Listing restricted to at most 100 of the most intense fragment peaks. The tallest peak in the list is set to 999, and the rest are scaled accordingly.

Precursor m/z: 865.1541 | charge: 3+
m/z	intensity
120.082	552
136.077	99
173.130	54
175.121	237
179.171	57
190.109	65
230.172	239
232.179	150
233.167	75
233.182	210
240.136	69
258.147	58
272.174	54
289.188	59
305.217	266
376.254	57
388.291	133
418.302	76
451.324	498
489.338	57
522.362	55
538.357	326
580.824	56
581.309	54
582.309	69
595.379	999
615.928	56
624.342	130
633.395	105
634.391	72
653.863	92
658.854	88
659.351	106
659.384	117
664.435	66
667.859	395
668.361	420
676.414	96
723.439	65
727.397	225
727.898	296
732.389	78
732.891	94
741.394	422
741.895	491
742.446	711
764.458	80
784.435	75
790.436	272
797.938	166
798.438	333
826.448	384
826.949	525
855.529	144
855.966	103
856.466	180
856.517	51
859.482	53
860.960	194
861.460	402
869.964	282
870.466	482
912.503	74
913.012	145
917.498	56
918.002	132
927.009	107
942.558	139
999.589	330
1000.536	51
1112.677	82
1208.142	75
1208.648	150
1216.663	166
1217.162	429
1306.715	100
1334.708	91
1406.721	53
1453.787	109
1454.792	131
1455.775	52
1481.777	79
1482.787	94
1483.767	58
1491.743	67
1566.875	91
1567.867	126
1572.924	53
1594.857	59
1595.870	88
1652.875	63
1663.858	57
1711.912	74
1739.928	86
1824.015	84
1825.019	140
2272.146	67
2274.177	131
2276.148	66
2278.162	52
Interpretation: (+304.21)-SQRPVSNSSSFLGSLFGSK(+304.21)
Probability correct: 0.99
Other candidates: none
PTMs: a TMTpro tag on the N-terminus and a TMTpro tag on K19 | Chemical formula: C102[13C]14H187N27[15N]4O35 | Calculated mass: 2592.4157 Da | Share of listed intensity explained: 63% | Backbone bonds with an ion: 13 of 18 | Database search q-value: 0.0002 | Protein: IQ motif and SEC7 domain-containing protein 2 (Iqsec2, Q5DU25) | Protein's organism: Mus musculus | Precursor neutral mass: 2592.440 Da | Stretches of unproven order: S1-R3, P4-V5, S6-S8
Fragment ions: 595.379 [y3]; 742.446 [y4]; 120.082 [immonium F]; 826.949 [b13^2 iso1]; 451.324 [y1]; 741.895 [b11^2 iso1]; 870.466 [b14^2 iso1]; 741.394 [b11^2]; 668.361 [b10^2 iso1]; 861.460 [y14^2]; 667.859 [b10^2]; 826.448 [b13^2]; 999.589 [y7]; 538.357 [y2]; 869.964 [b14^2]; 305.217 [cleaved tag]; 860.960 [b14-18^2]; 797.938 [b12^2]; 855.529 [y5]; 942.558 [y6]; 918.002 [b15-17^2]; 1454.792 [a11 iso1]; 624.342 [b9^2]; 1567.867 [a12 iso1]; 659.384 [b3-17]; 1453.787 [a11]; 659.351 [b10-17^2]; 1306.715 [a10]; 676.414 [b3]; 1482.787 [b11 iso1]; 732.891 [b11-18^2 iso1]; 1566.875 [a12]; 1334.708 [b10]; 658.854 [b10-18^2]; 1595.870 [b12 iso1]; 1112.677 [y8]; 1481.777 [b11]; 732.389 [b11-18^2]; 240.136 [LGS-18 internal]; 289.188 [y3-18^2]; 1594.857 [b12]; 258.147 [LGS internal]; 580.824 [b8^2]; 917.498 [b15-18^2]; 859.482 [p-17^3]

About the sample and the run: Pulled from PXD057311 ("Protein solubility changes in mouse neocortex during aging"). The sample material stems from Mus musculus. Conditions of this sample: run type: fraction series; material: neocortex; fraction: basic pH fraction 42. Proteolysis: trypsin. Tandem mass spectra were obtained on Orbitrap Exploris 480 by means of HCD fragmentation.